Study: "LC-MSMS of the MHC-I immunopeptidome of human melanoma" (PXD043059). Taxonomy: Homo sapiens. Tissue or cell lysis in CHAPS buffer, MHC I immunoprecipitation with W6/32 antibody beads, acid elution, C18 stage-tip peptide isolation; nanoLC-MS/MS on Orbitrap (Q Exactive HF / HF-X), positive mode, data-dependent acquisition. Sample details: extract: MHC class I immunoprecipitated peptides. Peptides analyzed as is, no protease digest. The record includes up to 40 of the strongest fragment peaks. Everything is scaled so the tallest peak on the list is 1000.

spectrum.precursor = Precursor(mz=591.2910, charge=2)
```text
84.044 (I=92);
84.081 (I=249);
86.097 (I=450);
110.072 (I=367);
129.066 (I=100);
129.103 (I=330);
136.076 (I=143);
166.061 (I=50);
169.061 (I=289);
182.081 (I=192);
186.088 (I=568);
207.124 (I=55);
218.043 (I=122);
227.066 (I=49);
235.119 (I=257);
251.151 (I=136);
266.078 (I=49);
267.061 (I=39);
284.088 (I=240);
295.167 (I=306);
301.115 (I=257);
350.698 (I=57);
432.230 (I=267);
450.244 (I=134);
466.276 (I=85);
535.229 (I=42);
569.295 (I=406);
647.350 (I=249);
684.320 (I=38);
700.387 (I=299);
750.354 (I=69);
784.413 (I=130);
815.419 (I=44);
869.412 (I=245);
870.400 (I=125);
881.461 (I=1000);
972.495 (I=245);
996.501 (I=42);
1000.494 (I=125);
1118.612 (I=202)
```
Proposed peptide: GQDPHSKHLY
Estimated confidence: high, 99%
Precursor mass error: +4.2 ppm; Backbone bonds with an ion: 7 of 9; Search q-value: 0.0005; Source protein: Thioredoxin domain-containing protein 5 (TXNDC5, Q8NBS9); Position in protein: 57-66; Measured neutral mass: 1180.567 Da
Explained peaks:
| m/z | ion |
|---|---|
| 881.461 | y7 |
| 186.088 | b2 |
| 86.097 | Imm-L/I |
| 110.072 | Imm-H |
| 295.167 | y2 |
| 700.387 | int PHSKHL |
| 169.061 | b2-NH3 |
| 432.230 | y3 |
| 235.119 | int PH |
| 301.115 | b3 |
| 647.350 | y5 |
| 84.081 | Imm-K-NH3 |
| 869.412 | b8-H2O |
| 284.088 | b3-NH3 |
| 182.081 | y1 |
| 136.076 | Imm-Y |
| 251.151 | int HL |
| 784.413 | y6 |
| 870.400 | b8-NH3 |
| 1000.494 | b9 |
| 84.044 | Imm-Q-NH3 |
| 466.276 | int SKHL |
| 750.354 | b7 |
| 207.124 | int PH-CO |
| 996.501 | y8 |
| 535.229 | b5 |